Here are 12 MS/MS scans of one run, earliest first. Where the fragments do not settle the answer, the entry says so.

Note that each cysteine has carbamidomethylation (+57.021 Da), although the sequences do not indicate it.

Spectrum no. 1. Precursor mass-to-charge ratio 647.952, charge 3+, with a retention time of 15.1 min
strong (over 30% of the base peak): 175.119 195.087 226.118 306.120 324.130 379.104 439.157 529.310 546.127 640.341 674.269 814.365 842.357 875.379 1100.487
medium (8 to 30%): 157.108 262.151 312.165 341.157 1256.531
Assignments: y1 +R = 175.119 | y9 = 875.379 | y11 +PQ = 1100.487 | b5 = 674.269 | b7 +PA = 842.357 | y1-H2O = 157.108 | y3-NH3 = 312.165 | a7 = 814.365
Best match: RECNNPAPQNGGASCPGR
Match confidence: 0.60
Lower-ranked matches: none found
Neutral mass: 1940.834 Da

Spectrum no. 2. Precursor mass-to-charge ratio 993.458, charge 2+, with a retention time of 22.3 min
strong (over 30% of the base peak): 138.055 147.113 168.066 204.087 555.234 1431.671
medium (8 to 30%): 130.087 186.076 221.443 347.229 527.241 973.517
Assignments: y1 +K = 147.113 | y3 +SI = 347.229 | y9 = 973.517 | y13 = 1431.671 | b4 = 555.234 | y1-NH3 = 130.087 | a4 = 527.241
Best match: KCEHPNSCPLSAEESIK
Match confidence: 0.90
Lower-ranked matches: none found
PTMs: only the fixed ones | Calculated mass: 1984.8983 Da | Neutral mass: 1984.901 Da

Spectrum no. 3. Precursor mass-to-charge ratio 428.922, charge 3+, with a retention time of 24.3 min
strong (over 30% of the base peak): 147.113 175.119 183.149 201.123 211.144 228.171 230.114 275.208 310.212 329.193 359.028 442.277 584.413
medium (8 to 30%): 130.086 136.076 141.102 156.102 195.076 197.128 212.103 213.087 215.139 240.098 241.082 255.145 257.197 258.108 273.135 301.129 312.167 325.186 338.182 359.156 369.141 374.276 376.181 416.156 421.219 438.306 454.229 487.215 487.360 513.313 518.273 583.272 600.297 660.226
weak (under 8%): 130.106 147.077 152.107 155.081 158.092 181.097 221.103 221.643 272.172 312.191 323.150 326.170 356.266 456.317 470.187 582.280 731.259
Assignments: y1 +K = 147.113 | y2 +K = 275.208 | y3 +V = 374.276 | y4 +L = 487.360 | y5 +P = 584.413 | b2 +TQ = 230.114 | b3 +E = 359.156 | b4 +Q = 487.215 | b5 +L = 600.297 | y1-NH3 = 130.086 | y2-H2O = 257.197 | y3-H2O = 356.266 | b2-H2O = 212.103 | b2-NH3 = 213.087 | b4-NH3 = 470.187 | b5-NH3 = 583.272 | internal-PLV = 310.212 | internal-LTP = 312.191 | internal-PLVK = 438.306
Best match: TQEQLTPLVKK
Match confidence: 0.99
Lower-ranked matches: none found
PTMs: none | Calculated mass: 1283.7449 Da | Neutral mass: 1283.744 Da

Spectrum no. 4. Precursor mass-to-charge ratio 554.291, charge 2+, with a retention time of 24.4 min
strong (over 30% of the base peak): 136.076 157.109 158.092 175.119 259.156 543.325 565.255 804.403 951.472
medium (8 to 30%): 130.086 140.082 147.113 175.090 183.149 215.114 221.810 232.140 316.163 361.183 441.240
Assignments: y1 +R = 175.119 | y2 +G = 232.140 | y5 +PLT = 543.325 | y7 +TC = 804.403 | y8 +F = 951.472 | b4 = 565.255 | y1-H2O = 157.109 | y1-NH3 = 158.092 | y2-NH3 = 215.114 | y3-NH3 = 316.163
Best match: RFTCPLTGR
Match confidence: 0.99
Lower-ranked matches: none found
PTMs: only the fixed ones | Calculated mass: 1106.5655 Da | Neutral mass: 1106.567 Da

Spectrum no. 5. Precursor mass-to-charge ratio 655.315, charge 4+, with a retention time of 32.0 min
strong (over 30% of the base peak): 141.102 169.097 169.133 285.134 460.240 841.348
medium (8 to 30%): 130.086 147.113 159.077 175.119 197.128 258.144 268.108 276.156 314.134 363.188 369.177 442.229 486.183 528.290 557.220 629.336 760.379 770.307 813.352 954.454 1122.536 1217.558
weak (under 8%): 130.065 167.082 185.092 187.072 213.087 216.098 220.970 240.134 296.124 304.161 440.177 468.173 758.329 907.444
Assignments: y1 +K = 147.113 | y2 +E = 276.156 | y3 +S = 363.188 | y4 +P = 460.240 | y11 = 1217.558 | b2 +FH = 285.134 | b7 = 770.307 | b8 +A = 841.348 | y1-NH3 = 130.086 | y2-H2O = 258.144 | y4-H2O = 442.229 | a8 = 813.352 | internal-PDT-H2O = 296.124 | internal-PDT = 314.134 | internal-PVGD = 369.177 | internal-PDTGD = 486.183 | internal-PDTGDA = 557.220
Best match: FHPDTGDAPVPAPVGDQKDVDPSEK
Match confidence: 0.90
Lower-ranked matches: none found
PTMs: none | Calculated mass: 2617.2296 Da | Neutral mass: 2617.231 Da

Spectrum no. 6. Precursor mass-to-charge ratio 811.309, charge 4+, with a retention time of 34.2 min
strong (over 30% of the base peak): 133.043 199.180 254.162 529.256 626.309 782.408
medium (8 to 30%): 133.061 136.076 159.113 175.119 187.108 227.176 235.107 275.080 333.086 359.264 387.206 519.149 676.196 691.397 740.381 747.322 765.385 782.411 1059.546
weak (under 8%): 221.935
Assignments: y1 +R = 175.119 | y4 +PPC = 529.256 | y6 +PR = 782.408 | b2 +LL = 227.176 | b3 +C = 387.206 | y6-NH3 = 765.385 | a2 = 199.180 | internal-FS = 235.107 | internal-PR = 254.162 | internal-CN = 275.080 | internal-DCG = 333.086 | internal-DCEN = 519.149 | imm(C(cam)) = 133.043
Best match: LLCNGDNDCGDFSDEDDCENDPRPPCR
Match confidence: 0.60
Lower-ranked matches: none found
Neutral mass: 3241.207 Da

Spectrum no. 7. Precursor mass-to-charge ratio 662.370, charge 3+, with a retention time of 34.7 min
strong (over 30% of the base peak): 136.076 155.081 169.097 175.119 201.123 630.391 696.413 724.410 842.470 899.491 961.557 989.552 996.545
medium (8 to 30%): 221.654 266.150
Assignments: y1 +R = 175.119 | y5 = 630.391 | y7 +PD = 842.470 | y8 +G = 899.491 | y9 +P = 996.545 | b7 = 724.410 | b10 +PPA = 989.552 | a7 = 696.413 | a10 = 961.557 | internal-PG = 155.081 | internal-PA = 169.097 | internal-APP = 266.150
Best match: LQSRPAAPPAPGPDQLTLR
Match confidence: 0.90
Lower-ranked matches: none found
PTMs: none | Calculated mass: 1984.0854 Da | Neutral mass: 1984.088 Da

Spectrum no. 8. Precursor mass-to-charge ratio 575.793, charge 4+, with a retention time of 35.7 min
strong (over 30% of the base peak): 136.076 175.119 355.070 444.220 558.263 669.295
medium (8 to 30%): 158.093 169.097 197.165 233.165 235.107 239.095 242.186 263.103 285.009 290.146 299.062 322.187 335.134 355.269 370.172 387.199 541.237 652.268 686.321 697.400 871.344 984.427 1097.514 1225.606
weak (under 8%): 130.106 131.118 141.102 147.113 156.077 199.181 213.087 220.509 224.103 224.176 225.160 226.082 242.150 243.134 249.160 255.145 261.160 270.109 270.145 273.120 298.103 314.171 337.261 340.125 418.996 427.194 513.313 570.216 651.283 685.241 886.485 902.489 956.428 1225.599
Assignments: y1 +R = 175.119 | y2 +D = 290.146 | y3 +P = 387.199 | y4 +G = 444.220 | y5 +N = 558.263 | y6 +Q = 686.321 | b2 +KL = 242.186 | b3 +I = 355.269 | b8 = 886.485 | b11 +HSD = 1225.606 | y1-NH3 = 158.093 | y2-NH3 = 273.120 | y3-NH3 = 370.172 | y4-NH3 = 427.194 | y5-NH3 = 541.237 | y6-NH3 = 669.295 | b2-H2O = 224.176 | b2-NH3 = 225.160 | b3-H2O = 337.261 | internal-PD = 213.087 | internal-LQ = 242.150 | internal-GPD = 270.109 | internal-HSD = 340.125 | imm(Y) = 136.076
Best match: KLISVDTEHSDIYLQNGPDR
Match confidence: 0.99
Lower-ranked matches: none found
PTMs: none | Calculated mass: 2299.1444 Da | Neutral mass: 2299.143 Da

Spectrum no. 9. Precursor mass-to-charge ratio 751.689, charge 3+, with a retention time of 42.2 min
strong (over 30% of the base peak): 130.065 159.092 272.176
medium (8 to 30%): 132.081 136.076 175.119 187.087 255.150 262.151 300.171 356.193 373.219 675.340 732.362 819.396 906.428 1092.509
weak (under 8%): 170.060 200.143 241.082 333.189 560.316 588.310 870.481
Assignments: y1 +R = 175.119 | y3 +PT = 373.219 | y5 +SQ = 588.310 | y6 +S = 675.340 | y7 +G = 732.362 | y8 +S = 819.396 | y9 +S = 906.428 | y10 +W = 1092.509 | b2 +WI = 300.171 | y3-NH3 = 356.193 | a2 = 272.176 | imm(W) = 159.092
Best match: WIAGSSGTGSGSIWSSGSSQPTR
Match confidence: 0.90
Lower-ranked matches: none found
PTMs: none | Calculated mass: 2252.0458 Da | Neutral mass: 2252.045 Da

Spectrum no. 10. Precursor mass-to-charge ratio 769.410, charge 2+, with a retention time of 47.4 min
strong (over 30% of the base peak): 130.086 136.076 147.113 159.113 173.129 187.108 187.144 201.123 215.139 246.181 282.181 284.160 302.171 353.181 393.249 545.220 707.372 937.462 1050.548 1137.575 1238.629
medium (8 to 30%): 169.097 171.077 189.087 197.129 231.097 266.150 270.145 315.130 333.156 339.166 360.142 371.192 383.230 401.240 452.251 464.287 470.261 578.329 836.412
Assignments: y1 +K = 147.113 | y2 +V = 246.181 | y3 +F = 393.249 | y4 +A = 464.287 | y5 +N = 578.329 | y6 +E = 707.372 | y7 +E = 836.412 | y8 +T = 937.462 | y9 +I = 1050.548 | y10 +S = 1137.575 | y11 +T = 1238.629 | b2 +VS = 187.108 | b4 +IT = 401.240 | y1-NH3 = 130.086 | b2-H2O = 169.097 | b3-H2O = 282.181 | b4-H2O = 383.230 | b5-H2O = 470.261 | a2 = 159.113 | internal-TS-H2O = 171.077 | internal-SI-CO = 173.129 | internal-IT-CO = 187.144 | internal-TS = 189.087 | internal-IT-H2O = 197.129 | internal-SI = 201.123 | internal-IT = 215.139 | internal-TE = 231.097 | internal-SIT-H2O = 284.160 | internal-SIT = 302.171 | internal-ENA = 315.130 | internal-NAF = 333.156 | internal-TEE = 360.142
Best match: VSITSITEENAFVK
Match confidence: 0.99
Lower-ranked matches: none found
PTMs: none | Calculated mass: 1536.8035 Da | Neutral mass: 1536.805 Da

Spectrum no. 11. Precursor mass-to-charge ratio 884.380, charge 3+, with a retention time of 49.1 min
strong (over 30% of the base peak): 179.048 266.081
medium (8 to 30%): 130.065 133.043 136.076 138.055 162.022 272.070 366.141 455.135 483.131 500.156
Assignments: y1 +C = 179.048 | y2 +S = 266.081 | b2 +[-17.0265]-QC = 272.070 | b4 +NN = 500.156 | b4-NH3 = 483.131 | imm(C(cam)) = 133.043
Best match: [-17.0265]-QCNNPPPQNGGRPCWGPAAETLSC
Match confidence: 0.60
Lower-ranked matches: none found
Neutral mass: 2650.118 Da

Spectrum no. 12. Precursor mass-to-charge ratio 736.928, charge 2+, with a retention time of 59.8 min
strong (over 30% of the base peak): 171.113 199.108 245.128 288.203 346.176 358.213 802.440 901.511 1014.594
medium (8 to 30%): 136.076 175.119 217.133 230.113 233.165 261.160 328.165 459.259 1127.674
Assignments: y1 +R = 175.119 | y2 +L = 288.203 | y7 = 802.440 | y8 +V = 901.511 | y9 +L = 1014.594 | y10 +L = 1127.674 | b2 +TP = 199.108 | b3 +F = 346.176 | b4 +L = 459.259 | b3-H2O = 328.165 | a2 = 171.113 | internal-PF-CO = 217.133 | internal-TQ = 230.113 | internal-FL-CO = 233.165 | internal-PF = 245.128 | internal-FL = 261.160 | internal-PFL = 358.213
Best match: TPFLLVGTQIDLR
Match confidence: 0.99
Lower-ranked matches: none found
PTMs: none | Calculated mass: 1471.8399 Da | Neutral mass: 1471.841 Da

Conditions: The sample originates from Equus caballus. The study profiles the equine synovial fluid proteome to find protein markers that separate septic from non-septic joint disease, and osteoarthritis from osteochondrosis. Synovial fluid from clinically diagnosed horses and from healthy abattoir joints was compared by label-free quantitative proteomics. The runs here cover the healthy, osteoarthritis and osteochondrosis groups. Synovial fluid treated with hyaluronidase, low-abundance proteins enriched with ProteoMiner beads, on-bead trypsin digestion with RapiGest; nano-LC C18 2 h gradient, Q Exactive HF positive DDA top12 HCD; Progenesis QI label-free quantification. Sample details: material: synovial fluid; health: healthy; collection: post mortem, abattoir; extract: ProteoMiner low-abundance protein enrichment, on-bead tryptic digest. The peptides result from digestion with trypsin.